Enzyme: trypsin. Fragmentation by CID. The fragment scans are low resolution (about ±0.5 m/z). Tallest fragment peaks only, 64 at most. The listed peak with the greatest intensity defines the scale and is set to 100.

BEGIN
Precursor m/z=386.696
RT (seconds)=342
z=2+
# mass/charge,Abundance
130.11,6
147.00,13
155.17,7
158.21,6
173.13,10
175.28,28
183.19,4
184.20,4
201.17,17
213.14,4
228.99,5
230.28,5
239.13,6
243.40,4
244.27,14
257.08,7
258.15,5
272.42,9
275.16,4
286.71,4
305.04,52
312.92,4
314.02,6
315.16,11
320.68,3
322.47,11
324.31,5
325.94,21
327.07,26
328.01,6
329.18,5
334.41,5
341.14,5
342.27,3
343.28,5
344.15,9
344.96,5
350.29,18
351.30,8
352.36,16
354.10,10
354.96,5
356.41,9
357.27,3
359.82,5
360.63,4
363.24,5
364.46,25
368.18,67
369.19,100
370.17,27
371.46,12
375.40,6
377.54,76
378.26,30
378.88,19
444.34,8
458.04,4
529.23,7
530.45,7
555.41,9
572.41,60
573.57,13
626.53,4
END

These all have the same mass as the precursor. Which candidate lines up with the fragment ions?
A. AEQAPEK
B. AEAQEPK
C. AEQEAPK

C, which is AEQEAPK.

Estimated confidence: secure
Peak annotations:
- y1-NH3, 130.11
- a2, 173.13
- b2-H2O, 183.19
- b2, 201.17
- y2, 244.27
- y3, 315.16
- parent-H2O 2+, 377.54
- y4, 444.34
- b5, 529.23
- y5, 572.41
- y5 M+1, 573.57